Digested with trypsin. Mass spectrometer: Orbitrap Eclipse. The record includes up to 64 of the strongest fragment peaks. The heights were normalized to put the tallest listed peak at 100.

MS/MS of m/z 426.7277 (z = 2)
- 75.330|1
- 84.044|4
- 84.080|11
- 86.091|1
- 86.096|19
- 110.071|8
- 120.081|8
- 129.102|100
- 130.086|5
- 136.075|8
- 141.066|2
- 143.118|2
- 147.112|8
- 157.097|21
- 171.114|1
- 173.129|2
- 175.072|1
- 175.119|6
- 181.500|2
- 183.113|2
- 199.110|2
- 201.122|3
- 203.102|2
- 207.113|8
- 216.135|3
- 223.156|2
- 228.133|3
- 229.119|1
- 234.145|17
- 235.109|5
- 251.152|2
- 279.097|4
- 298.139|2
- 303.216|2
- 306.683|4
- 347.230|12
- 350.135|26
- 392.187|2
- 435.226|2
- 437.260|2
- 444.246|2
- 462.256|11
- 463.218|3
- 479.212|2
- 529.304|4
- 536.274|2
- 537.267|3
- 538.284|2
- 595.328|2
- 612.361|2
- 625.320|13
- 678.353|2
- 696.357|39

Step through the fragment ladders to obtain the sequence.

From precursor m/z 426.7277 and charge 2+, the neutral mass comes to 851.441 Da.

y series, C-terminal residue first, counted from water plus a proton (19.018):
y1 147.112: +128.094 = K
y2 234.145: +87.033 = S
y3 347.230: +113.085 = L/I
y4 462.256: +115.026 = D
y5 625.320: +163.064 = Y
y6 696.357: +71.037 = A
Delta mass, final y ion to intact peptide (MH+): 156.09 = a gap (could be R, or G + V, in either order)

b-ion series, N-terminus onward, starting at 1.007 (a proton):
b 157.097: +156.090 = a gap (could be R, or G + V, in either order)
b 228.133: +71.036 = A

Sequence with mass gaps: (156.090 Da)AYDLSK. Any L could be I.

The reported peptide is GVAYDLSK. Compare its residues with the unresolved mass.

The gap of 156.090 is GV, calculated 156.090.
Calculated mass 851.439 Da; observed 851.441 Da.

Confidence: confident
Identified fragments: 84.080 = imm K-17, 86.096 = imm L/I, 129.102 = a2, 130.086 = y1-17, 136.075 = imm Y, 143.118 = int(VA-28), 147.112 = y1, 157.097 = b2, 171.114 = int(VA), 173.129 = int(LS-28), 183.113 = int(LS-18), 201.122 = int(LS), 207.113 = int(AY-28), 216.135 = y2-18, 228.133 = b3, 229.119 = int(DL), 234.145 = y2, 235.109 = int(AY), 279.097 = int(YD), 347.230 = y3, 350.135 = int(AYD), 444.246 = y4-18, 462.256 = y4, 463.218 = int(AYDL), 479.212 = int(YDLS), 625.320 = y5, 678.353 = y6-18, 696.357 = y6